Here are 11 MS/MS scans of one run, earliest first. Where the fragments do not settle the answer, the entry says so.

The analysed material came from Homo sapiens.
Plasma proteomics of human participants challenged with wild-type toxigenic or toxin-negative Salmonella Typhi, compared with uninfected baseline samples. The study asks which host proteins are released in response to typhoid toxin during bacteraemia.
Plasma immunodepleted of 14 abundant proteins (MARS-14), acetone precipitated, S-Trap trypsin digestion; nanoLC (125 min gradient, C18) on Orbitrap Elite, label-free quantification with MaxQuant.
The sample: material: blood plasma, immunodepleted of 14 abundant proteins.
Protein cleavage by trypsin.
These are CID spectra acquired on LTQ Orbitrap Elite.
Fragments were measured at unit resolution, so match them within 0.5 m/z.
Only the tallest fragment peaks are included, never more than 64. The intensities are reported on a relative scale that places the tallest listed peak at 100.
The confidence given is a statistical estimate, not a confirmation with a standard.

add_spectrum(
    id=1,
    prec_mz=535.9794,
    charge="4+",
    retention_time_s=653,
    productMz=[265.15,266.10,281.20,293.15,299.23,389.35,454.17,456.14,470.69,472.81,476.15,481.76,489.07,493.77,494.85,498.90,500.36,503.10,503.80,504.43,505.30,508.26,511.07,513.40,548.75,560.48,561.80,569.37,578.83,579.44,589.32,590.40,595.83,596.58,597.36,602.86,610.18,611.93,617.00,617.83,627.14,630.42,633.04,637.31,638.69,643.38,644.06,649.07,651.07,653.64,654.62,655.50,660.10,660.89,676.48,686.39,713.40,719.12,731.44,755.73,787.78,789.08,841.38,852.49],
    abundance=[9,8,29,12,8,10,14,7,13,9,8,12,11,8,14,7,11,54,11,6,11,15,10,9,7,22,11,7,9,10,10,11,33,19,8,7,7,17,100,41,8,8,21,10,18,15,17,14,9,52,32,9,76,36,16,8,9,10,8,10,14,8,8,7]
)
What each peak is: none
Shortlist: not identified

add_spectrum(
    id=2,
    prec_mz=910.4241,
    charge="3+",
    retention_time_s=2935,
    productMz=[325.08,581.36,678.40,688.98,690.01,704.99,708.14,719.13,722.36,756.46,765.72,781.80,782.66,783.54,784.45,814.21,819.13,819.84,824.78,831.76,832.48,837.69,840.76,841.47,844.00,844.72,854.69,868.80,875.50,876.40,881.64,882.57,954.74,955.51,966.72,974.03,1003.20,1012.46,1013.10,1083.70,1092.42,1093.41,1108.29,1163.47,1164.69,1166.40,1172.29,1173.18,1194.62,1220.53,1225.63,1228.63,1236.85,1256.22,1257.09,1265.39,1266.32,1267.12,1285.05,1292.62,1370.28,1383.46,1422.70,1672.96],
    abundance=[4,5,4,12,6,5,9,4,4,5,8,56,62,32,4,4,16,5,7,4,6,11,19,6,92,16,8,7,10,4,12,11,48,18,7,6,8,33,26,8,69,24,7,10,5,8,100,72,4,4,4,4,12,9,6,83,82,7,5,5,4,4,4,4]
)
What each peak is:
m/z 854.69: y8
m/z 688.98: y12++
m/z 782.66: y14++ +ST
m/z 840.76: y15++ +D
m/z 954.74: y17++ +VE
m/z 1012.46: y18++ +D
m/z 1092.42: y19++ +C[Carbamidomethyl]
m/z 1172.29: y20++ +C[Carbamidomethyl]
m/z 781.80: y20+++
m/z 1236.85: y21++ +E
m/z 824.78: y21+++
m/z 1265.39: y22++ +G
m/z 844.00: y22+++
m/z 974.03: b17++
m/z 581.36: y5-NH3
m/z 765.72: y7-H2O
m/z 1003.20: y18-H2O++
m/z 1256.22: y22-H2O++
m/z 875.50: y23-H2O+++
m/z 837.69: y8-NH3 or y22-H2O+++
m/z 881.64: b15++ or y23+++
Shortlist: {"SLGEC[Carbamidomethyl]C[Carbamidomethyl]DVEDSTTC[Carbamidomethyl]FNAKGPLLKK": 0.90}

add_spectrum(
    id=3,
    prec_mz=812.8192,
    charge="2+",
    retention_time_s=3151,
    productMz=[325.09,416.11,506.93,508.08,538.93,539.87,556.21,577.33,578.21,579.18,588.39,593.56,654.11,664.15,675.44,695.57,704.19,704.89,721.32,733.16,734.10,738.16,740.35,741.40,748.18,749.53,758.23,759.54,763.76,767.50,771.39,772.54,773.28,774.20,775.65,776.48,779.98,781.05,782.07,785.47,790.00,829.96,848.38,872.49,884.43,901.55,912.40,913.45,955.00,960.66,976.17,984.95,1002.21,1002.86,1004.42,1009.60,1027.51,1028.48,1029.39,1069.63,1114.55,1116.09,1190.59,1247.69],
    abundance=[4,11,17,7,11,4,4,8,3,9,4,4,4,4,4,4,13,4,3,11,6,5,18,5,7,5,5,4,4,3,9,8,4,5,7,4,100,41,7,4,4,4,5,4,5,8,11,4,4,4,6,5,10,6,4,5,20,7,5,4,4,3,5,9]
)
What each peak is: none
Shortlist: no reliable match

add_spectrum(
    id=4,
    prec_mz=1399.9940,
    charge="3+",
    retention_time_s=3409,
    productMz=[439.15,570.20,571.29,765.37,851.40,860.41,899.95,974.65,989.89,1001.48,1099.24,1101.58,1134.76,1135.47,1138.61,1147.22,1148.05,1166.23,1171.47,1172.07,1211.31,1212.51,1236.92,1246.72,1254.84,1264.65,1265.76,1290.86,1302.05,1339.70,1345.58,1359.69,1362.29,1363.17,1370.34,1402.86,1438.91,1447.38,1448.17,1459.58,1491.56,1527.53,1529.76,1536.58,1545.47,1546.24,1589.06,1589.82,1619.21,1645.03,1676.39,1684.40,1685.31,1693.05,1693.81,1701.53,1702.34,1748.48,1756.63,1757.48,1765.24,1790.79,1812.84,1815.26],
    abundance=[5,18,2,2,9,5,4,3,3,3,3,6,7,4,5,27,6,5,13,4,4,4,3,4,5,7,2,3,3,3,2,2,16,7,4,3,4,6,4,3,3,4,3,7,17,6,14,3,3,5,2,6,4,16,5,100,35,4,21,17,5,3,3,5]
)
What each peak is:
m/z 860.41: y6
m/z 1101.58: y8 +QI
m/z 1264.65: y9 +Y
m/z 1529.76: y11 +KH
m/z 851.40: y13++ +NG
m/z 1147.22: y18++
m/z 1211.31: y19++ +K
m/z 1254.84: y20++ +S
m/z 1362.29: y22++ +SQ
m/z 1447.38: y24++ +AV
m/z 1545.47: y26++ +PV
m/z 1589.06: y27++ +S
m/z 1701.53: y29++ +PQ
m/z 439.15: b4
m/z 570.20: b5 +M
m/z 1790.79: b32++
m/z 1246.72: y9-H2O
m/z 1756.63: y30-H2O++
m/z 1171.47: y30-H2O+++
m/z 1359.69: b13-NH3
m/z 571.29: b5 M+1
m/z 1265.76: y9 M+1
Shortlist: {"[Gln->pyro-Glu]-QAQQMVQPQSPVAVSQSKPGC[Carbamidomethyl]YDNGKHYQINQQWER": 0.99}

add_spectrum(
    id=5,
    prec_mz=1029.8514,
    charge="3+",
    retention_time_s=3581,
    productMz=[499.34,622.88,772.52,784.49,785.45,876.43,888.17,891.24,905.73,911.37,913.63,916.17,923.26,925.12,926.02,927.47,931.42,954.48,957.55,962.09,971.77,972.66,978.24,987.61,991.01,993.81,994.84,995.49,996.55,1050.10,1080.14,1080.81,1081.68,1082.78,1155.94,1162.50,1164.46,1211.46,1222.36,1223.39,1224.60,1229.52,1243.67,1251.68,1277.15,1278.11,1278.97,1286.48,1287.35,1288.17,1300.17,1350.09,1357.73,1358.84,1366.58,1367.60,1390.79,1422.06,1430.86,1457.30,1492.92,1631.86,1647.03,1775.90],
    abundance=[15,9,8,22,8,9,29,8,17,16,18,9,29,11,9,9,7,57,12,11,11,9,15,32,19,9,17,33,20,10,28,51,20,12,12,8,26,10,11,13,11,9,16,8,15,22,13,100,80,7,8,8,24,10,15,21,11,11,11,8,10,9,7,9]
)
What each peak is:
m/z 784.49: y6
m/z 1080.81: y9 +PAK
m/z 1243.67: y10 +Y
m/z 1357.73: y11 +N
m/z 888.17: y15++
m/z 1164.46: y20++
m/z 1286.48: y22++ +PF
m/z 1366.58: y23++ +C[Carbamidomethyl]
m/z 911.37: y23+++
m/z 1631.86: b14
m/z 923.26: b16++ +VN
m/z 1251.68: b22++
m/z 499.34: b4-H2O
m/z 927.47: b8-H2O
m/z 995.49: b17-H2O++
m/z 785.45: y6 M+1
m/z 1081.68: y9 M+1
m/z 1358.84: y11 M+1
Shortlist: {"EVKC[Carbamidomethyl]PFPSRPDNGFVNYPAKPTLYYK": 0.90}

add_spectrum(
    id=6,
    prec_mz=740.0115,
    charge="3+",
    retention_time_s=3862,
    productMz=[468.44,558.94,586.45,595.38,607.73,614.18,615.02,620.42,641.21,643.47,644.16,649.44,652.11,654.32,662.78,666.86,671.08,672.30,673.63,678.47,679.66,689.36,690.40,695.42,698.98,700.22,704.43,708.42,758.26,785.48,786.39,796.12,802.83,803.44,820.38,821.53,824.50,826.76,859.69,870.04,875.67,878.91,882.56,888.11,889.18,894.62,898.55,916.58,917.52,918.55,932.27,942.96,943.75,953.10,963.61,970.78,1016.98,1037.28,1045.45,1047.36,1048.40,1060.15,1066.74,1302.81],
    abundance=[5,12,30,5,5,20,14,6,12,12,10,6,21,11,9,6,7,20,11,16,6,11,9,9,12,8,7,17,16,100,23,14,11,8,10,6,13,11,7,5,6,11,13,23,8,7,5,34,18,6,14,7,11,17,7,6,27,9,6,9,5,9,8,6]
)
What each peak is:
m/z 641.21: y5
m/z 785.48: y7 +GS
m/z 916.58: y8 +M
m/z 1047.36: y9 +M
m/z 802.83: y14++
m/z 859.69: y15++ +L
m/z 888.11: y16++ +G
m/z 1060.15: y19++ +SQE
m/z 614.18: b6
m/z 1302.81: b12
m/z 652.11: b12++
m/z 708.42: b13-H2O++
m/z 786.39: y7 M+1
m/z 917.52: y8 M+1
m/z 1048.40: y9 M+1
Shortlist: {"VSQEGLKLSNDMMGSYAEMK": 0.99}

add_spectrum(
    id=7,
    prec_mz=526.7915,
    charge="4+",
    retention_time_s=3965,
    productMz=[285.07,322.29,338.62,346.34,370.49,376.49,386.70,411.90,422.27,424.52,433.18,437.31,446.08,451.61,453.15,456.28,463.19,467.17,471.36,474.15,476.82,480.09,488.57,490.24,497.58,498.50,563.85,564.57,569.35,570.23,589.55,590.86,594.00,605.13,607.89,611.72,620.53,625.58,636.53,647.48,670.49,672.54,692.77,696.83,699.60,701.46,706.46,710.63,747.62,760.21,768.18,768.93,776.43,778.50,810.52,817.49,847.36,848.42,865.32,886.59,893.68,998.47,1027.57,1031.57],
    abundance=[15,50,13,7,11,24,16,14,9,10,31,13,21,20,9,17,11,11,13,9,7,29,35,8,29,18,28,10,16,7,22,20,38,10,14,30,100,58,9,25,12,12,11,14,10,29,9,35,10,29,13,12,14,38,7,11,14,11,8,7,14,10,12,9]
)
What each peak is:
m/z 322.29: y2 +FR
m/z 437.31: y3 +D
m/z 768.18: y6 +TVM
m/z 865.32: y7 +P
m/z 433.18: y7++
m/z 490.24: y8++ +L
m/z 456.28: b8++
m/z 998.47: b9 +S
m/z 563.85: b10++ +Q
m/z 620.53: b11++ +L
m/z 768.93: b14++ +PTV
m/z 710.63: b13-H2O++
Shortlist: {"LVKEALKESQLPTVMDFR": 0.99}

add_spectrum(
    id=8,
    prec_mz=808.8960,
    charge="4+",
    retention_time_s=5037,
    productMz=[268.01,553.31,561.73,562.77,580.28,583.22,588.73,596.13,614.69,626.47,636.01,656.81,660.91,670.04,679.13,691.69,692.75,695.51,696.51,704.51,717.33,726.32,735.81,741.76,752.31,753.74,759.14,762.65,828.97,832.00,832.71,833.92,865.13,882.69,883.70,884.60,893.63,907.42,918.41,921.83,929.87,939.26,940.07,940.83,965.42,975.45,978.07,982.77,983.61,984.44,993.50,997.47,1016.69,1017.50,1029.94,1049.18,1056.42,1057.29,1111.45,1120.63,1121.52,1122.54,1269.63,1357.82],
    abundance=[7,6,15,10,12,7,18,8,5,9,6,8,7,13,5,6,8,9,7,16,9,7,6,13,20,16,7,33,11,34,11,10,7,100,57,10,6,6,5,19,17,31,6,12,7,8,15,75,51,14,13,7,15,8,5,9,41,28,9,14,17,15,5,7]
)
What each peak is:
m/z 695.51: y11++
m/z 832.00: y13++ +C[Carbamidomethyl]L
m/z 882.69: y14++ +T
m/z 939.26: y15++ +I
m/z 1056.42: y17++ +FS
m/z 704.51: y17+++
m/z 1120.63: y18++ +E
m/z 940.83: y24+++
m/z 993.50: b10
m/z 561.73: b11++ +E
m/z 1269.63: b12 +F
m/z 268.01: b3-H2O
m/z 975.45: b10-H2O
m/z 726.32: b14-H2O++
m/z 965.42: a10
m/z 588.73: y14+++ or y9++
m/z 626.47: y15+++ or b12-H2O++
m/z 982.77: y16++ or b26+++
Shortlist: {"ADVQAHGEGQEFSITC[Carbamidomethyl]LVDEEEMKKLLR": 0.90}

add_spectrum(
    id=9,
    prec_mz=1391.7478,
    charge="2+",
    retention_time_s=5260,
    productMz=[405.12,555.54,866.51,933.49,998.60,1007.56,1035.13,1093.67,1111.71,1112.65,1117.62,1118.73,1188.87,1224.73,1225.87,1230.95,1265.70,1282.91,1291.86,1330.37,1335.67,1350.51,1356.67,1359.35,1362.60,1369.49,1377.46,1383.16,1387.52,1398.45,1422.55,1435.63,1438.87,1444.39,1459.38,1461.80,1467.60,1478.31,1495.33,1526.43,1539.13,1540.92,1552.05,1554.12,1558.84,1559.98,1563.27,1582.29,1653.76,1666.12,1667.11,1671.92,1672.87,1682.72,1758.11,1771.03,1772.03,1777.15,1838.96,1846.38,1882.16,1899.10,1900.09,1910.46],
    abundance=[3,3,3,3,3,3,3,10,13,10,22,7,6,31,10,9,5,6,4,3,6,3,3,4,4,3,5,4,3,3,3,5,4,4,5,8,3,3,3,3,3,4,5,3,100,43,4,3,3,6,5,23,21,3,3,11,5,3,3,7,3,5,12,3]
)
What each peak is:
m/z 933.49: y8
m/z 1117.62: y10 +PS
m/z 1230.95: y11 +L
m/z 1461.80: y13 +AC[Carbamidomethyl]
m/z 1558.84: y14 +P
m/z 1671.92: y15 +I
m/z 1771.03: y16 +V
m/z 1899.10: y17 +K
m/z 1007.56: y18++ +D
m/z 1291.86: y24++
m/z 1111.71: b11
m/z 1224.73: b12 +I
m/z 1666.12: b16
m/z 1540.92: y14-H2O
m/z 1882.16: y17-NH3
m/z 866.51: b9-H2O
m/z 1093.67: b11-H2O
m/z 1112.65: b11 M+1
m/z 1118.73: y10 M+1
m/z 1225.87: b12 M+1
m/z 1559.98: y14 M+1
m/z 1667.11: b16 M+1
m/z 1672.87: y15 M+1
m/z 1772.03: y16 M+1
Shortlist: {"LSSPAVITDKVIPAC[Carbamidomethyl]LPSPNYVVADR": 0.99}

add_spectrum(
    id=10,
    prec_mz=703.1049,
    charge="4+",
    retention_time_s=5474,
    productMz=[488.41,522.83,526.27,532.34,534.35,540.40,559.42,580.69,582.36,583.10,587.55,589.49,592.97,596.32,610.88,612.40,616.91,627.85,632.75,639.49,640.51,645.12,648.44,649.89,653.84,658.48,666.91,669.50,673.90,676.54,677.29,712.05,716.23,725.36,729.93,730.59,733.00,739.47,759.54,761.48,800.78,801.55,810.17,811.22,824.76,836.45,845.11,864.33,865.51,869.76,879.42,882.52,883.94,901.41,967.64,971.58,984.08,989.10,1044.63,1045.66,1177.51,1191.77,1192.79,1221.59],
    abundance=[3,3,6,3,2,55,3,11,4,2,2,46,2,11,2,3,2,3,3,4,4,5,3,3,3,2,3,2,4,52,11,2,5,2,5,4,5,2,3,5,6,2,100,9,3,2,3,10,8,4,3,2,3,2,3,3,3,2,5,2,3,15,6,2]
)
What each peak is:
m/z 676.54: y12++
m/z 733.00: y13++ +I
m/z 761.48: y14++ +G
m/z 810.17: y15++ +P
m/z 540.40: y15+++
m/z 589.49: y16+++ +F
m/z 559.42: b5
m/z 1044.63: b9
m/z 1191.77: b10 +F
m/z 596.32: b10++
m/z 1045.66: b9 M+1
m/z 1192.79: b10 M+1
Shortlist: {"GYPKLLQDEFPGIPSPLDAAVEC[Carbamidomethyl]HR": 0.90}

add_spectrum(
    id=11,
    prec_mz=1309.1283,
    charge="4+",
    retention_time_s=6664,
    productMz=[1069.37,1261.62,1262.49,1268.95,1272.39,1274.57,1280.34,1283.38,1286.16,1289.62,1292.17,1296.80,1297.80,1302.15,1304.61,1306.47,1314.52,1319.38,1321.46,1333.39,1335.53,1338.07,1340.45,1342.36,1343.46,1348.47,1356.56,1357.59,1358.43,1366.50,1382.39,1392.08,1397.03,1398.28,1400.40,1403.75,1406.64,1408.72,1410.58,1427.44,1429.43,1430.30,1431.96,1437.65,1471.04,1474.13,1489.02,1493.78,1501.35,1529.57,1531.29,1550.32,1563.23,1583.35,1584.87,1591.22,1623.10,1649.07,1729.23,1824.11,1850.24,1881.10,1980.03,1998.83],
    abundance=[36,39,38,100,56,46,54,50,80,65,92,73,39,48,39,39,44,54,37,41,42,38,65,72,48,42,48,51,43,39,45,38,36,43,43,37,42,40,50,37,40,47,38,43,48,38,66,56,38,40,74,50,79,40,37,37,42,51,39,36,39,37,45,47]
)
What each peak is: none
Shortlist: none found